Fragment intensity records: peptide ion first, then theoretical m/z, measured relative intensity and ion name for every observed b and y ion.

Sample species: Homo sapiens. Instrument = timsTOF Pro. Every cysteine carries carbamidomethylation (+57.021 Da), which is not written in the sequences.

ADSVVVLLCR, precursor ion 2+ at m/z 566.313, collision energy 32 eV
274.10	22	b3
373.17	31	b4
448.23	25	y3
561.32	67	y4
571.31	29	b6
660.39	100	y5
759.45	41	y6
858.52	25	y7
945.55	24	y8

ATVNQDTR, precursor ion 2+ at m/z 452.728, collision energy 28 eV
276.17	59	y2
386.20	51	b4
391.19	30	y3
519.25	100	y4
633.30	18	y5
732.36	55	y6
833.41	39	y7

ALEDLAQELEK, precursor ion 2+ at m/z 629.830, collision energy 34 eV
276.16	92	y2
314.17	66	b3
389.24	26	y3
429.20	51	b4
518.28	41	y4
542.28	63	b5
646.34	38	y5
717.38	100	y6
741.38	35	b7
830.46	44	y7
945.49	52	y8
1074.53	61	y9

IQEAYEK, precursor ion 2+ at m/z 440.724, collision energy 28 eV
242.15	100	b2
276.16	100	y2
439.22	57	y3
442.23	40	b4
510.26	61	y4
605.29	45	b5
639.30	47	y5
767.36	43	y6

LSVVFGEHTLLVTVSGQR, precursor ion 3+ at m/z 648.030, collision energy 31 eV
447.23	51	y4
546.30	59	y5
647.35	100	y6
648.37	72	b12²⁺
698.88	71	y13²⁺
746.42	48	y7
772.41	32	y14²⁺
821.95	63	y15²⁺
859.50	32	y8
871.48	34	y16²⁺
915.00	56	y17²⁺
972.58	43	y9
1073.63	52	y10
1295.74	95	b12

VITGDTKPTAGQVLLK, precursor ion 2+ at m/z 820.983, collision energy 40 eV
314.21	77	b3
373.28	48	y3
472.35	50	y4
600.41	40	y5
657.43	52	y6
715.40	31	b7
728.47	34	y7
913.50	100	b9
926.57	55	y9
1041.56	20	b11
1054.66	61	y10
1169.62	55	b12
1268.68	36	b13
1270.74	77	y12
1428.81	29	y14

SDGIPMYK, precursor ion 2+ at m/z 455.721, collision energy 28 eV
310.18	100	y2
441.22	73	y3
538.27	71	y4
708.37	66	y6
823.40	60	y7

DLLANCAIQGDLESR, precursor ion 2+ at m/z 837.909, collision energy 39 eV
229.12	39	b2
342.20	54	b3
391.19	29	y3
413.24	23	b4
504.28	22	y4
527.28	12	b5
619.30	26	y5
676.33	100	y6
687.31	16	b6
758.35	13	b7
804.38	53	y7
871.43	23	b8
917.47	34	y8
988.51	23	y9
1056.51	10	b10
1148.54	16	y10
1262.58	17	y11
1333.62	24	y12
1446.70	14	y13

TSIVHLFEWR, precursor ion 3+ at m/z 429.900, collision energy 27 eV
361.20	34	y2
444.23	100	y6²⁺
490.24	36	y3
493.76	73	y7²⁺
593.82	41	y9²⁺
637.31	53	y4
750.39	80	y5
887.45	20	y6
927.49	9	b8
986.52	16	y7
1099.60	19	y8

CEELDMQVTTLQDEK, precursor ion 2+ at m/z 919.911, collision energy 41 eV
276.16	88	y2
290.08	65	b2
391.18	28	y3
419.12	59	b3
519.24	72	y4
632.33	65	y5
647.23	100	b5
733.37	48	y6
778.27	69	b6
834.42	82	y7
933.49	49	y8
1192.59	34	y10
1307.61	33	y11
1549.74	43	y13